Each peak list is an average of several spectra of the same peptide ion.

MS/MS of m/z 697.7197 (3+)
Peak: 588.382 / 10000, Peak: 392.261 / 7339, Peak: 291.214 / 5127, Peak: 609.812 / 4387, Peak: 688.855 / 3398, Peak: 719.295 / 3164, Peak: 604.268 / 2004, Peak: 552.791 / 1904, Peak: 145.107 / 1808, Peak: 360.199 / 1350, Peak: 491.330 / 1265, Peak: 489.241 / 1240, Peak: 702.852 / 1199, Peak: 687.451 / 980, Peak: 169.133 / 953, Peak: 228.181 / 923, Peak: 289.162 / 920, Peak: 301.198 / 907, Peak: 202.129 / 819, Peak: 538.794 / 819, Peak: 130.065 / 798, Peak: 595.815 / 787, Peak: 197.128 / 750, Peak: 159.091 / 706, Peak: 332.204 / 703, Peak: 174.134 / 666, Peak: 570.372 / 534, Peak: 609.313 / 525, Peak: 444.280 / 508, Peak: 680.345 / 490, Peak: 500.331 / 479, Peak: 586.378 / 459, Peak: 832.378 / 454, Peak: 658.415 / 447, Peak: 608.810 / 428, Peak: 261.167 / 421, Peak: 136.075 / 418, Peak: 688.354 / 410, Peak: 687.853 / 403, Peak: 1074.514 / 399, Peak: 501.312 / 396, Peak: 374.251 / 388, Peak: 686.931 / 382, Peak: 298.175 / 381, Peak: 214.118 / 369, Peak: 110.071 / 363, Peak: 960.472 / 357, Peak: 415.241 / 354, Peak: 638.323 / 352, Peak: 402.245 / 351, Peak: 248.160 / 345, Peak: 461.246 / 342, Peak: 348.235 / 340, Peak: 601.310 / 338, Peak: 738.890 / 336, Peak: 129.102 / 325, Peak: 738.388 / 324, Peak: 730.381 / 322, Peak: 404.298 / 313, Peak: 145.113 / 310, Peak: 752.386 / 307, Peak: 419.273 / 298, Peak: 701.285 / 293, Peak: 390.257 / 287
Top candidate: [iTRAQ4plex]-GSAEDDLK[iTRAQ4plex]NWVPVTK[iTRAQ4plex]
Probability correct: 0.99
Alternative assignments: nothing close
Mods: an iTRAQ 4-plex tag on the N-terminus, an iTRAQ 4-plex tag on K8 and an iTRAQ 4-plex tag on K15
Molecular formula: C85[13C]9H151N22[15N]3O28
Intensity explained: 74%
Cleavages seen: 14 of 14
Order taken from the database: none
Assignments:
Peak: 588.382 / 10000 [y4], Peak: 392.261 / 7339 [y2], Peak: 291.214 / 5127 [y1], Peak: 609.812 / 4387 [b9^2+], Peak: 688.855 / 3398 [unassigned], Peak: 719.295 / 3164 [b6], Peak: 604.268 / 2004 [b5], Peak: 552.791 / 1904 [b8^2+], Peak: 145.107 / 1808 [whole tag], Peak: 360.199 / 1350 [b3], Peak: 491.330 / 1265 [y3], Peak: 489.241 / 1240 [b4], Peak: 702.852 / 1199 [b10^2+], Peak: 687.451 / 980 [y5], Peak: 169.133 / 953 [int(VP-CO)], Peak: 228.181 / 923 [unassigned], Peak: 289.162 / 920 [b2], Peak: 301.198 / 907 [unassigned], Peak: 202.129 / 819 [b1], Peak: 538.794 / 819 [unassigned], Peak: 130.065 / 798 [unassigned], Peak: 595.815 / 787 [unassigned], Peak: 197.128 / 750 [int(VP)], Peak: 159.091 / 706 [Imm-W], Peak: 332.204 / 703 [a3], Peak: 174.134 / 666 [a1], Peak: 570.372 / 534 [y4-H2O], Peak: 609.313 / 525 [unassigned], Peak: 444.280 / 508 [unassigned], Peak: 680.345 / 490 [unassigned], Peak: 500.331 / 479 [int(LK[iTRAQ4plex]N)], Peak: 586.378 / 459 [unassigned], Peak: 832.378 / 454 [b7], Peak: 658.415 / 447 [unassigned], Peak: 608.810 / 428 [unassigned], Peak: 261.167 / 421 [a2], Peak: 136.075 / 418 [unassigned], Peak: 688.354 / 410 [unassigned], Peak: 687.853 / 403 [unassigned], Peak: 1074.514 / 399 [unassigned], Peak: 501.312 / 396 [int(DLK[iTRAQ4plex])], Peak: 374.251 / 388 [y2-H2O], Peak: 686.931 / 382 [y9^2+], Peak: 298.175 / 381 [int(PVT)], Peak: 214.118 / 369 [unassigned], Peak: 110.071 / 363 [unassigned], Peak: 960.472 / 357 [unassigned], Peak: 415.241 / 354 [unassigned], Peak: 638.323 / 352 [unassigned], Peak: 402.245 / 351 [unassigned], Peak: 248.160 / 345 [unassigned], Peak: 461.246 / 342 [a4], Peak: 348.235 / 340 [unassigned], Peak: 601.310 / 338 [unassigned], Peak: 738.890 / 336 [unassigned], Peak: 129.102 / 325 [unassigned], Peak: 738.388 / 324 [unassigned], Peak: 730.381 / 322 [unassigned], Peak: 404.298 / 313 [unassigned], Peak: 145.113 / 310 [unassigned], Peak: 752.386 / 307 [b11^2+], Peak: 419.273 / 298 [unassigned], Peak: 701.285 / 293 [b6-H2O], Peak: 390.257 / 287 [unassigned]

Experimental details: Organism(s): Plasmodium falciparum. Ion dissociation was performed by HCD.